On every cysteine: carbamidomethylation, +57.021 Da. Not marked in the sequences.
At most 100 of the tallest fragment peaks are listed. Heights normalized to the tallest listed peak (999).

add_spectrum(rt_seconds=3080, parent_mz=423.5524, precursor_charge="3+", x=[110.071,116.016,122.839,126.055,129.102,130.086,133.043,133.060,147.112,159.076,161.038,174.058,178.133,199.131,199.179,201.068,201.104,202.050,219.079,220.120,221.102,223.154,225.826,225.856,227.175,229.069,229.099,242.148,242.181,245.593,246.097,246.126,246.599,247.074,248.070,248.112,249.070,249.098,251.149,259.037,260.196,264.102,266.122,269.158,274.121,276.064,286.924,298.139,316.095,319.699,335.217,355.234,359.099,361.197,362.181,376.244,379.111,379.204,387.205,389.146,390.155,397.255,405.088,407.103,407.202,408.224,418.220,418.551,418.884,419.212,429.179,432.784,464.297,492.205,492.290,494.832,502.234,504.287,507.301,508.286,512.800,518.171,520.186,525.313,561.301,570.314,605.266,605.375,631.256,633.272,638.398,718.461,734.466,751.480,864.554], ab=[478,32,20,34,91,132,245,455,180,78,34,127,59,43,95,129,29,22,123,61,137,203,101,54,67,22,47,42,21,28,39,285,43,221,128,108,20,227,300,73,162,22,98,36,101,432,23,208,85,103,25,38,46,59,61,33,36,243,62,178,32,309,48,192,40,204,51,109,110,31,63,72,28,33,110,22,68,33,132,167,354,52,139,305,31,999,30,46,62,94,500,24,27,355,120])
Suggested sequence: M[+15.9949]D[-18.0106]CLLLQHLK
Certainty: 90%
Other candidates: none in contention
Calculated monoisotopic mass: 1267.6417 Da; Mass error: -5.0 ppm; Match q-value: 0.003; Species: Homo sapiens; Observed mass: 1267.635 Da; Order not shown by the fragments: M1-D2
Assigned peaks: immonium H 110.071, y1-18 129.102, y1-17 130.086, immonium C(cam) 133.043, y1 147.112, y3(2+) 199.131, y2 260.196, y5(2+) 319.699, internal LLQ 355.234, y6(2+) 376.244, internal LQH 379.204, internal CLL 387.205, y3 397.255, b3 405.088, y7(2+) 432.784, internal LLQH 492.290, y8-17(2+) 504.287, y4-18 507.301, y4-17 508.286, y8(2+) 512.800, b4 518.171, y4 525.313, b5 631.256, y5 638.398, y6 751.480

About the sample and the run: The sample analysed here came from Homo sapiens. The peptides result from digestion with trypsin. The spectra come from Q Exactive, and fragmentation was by HCD.